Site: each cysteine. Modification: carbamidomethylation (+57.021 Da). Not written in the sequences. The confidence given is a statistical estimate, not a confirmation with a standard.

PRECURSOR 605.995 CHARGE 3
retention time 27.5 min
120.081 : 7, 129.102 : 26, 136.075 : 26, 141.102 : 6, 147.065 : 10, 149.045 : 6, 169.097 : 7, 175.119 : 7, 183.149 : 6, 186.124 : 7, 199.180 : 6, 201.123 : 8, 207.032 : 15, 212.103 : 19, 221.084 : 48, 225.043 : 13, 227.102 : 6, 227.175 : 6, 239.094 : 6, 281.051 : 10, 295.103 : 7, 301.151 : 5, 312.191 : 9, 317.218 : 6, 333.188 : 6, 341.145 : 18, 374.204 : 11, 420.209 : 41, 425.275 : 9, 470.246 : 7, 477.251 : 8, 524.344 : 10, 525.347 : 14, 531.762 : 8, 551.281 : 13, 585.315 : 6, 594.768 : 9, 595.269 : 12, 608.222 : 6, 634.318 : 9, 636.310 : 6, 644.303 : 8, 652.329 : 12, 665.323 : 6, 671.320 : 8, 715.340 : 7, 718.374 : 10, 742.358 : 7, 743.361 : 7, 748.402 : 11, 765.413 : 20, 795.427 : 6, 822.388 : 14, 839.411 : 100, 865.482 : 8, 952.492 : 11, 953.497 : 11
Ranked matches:
1) PNEPITLVIPASNHGTR (confidence 0.99)
Elemental formula: C79H130N24O25
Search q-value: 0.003
Peak labels: 175.119 = y1+, 333.188 = y3+, 470.246 = y4+, 671.320 = y6+, 742.358 = y7+, 839.411 = y8+, 420.209 = y8++, 952.492 = y9+, 212.103 = b2+, 341.145 = b3+, 551.281 = b5+, 652.329 = b6+, 765.413 = b7+, 822.388 = y8-NH3+, 634.318 = b6-H2O+, 141.102 = internal PA-CO, 169.097 = internal PA, 227.102 = internal EP, 312.191 = internal PIT, 425.275 = internal PITL, 524.344 = internal PITLV, 953.497 = y9+ iso1

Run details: Sample details: material: biological traces on historical clothing; extract: SDS-PAGE single band, trypsin digest. The protease used was trypsin. Instrument | Orbitrap Astral.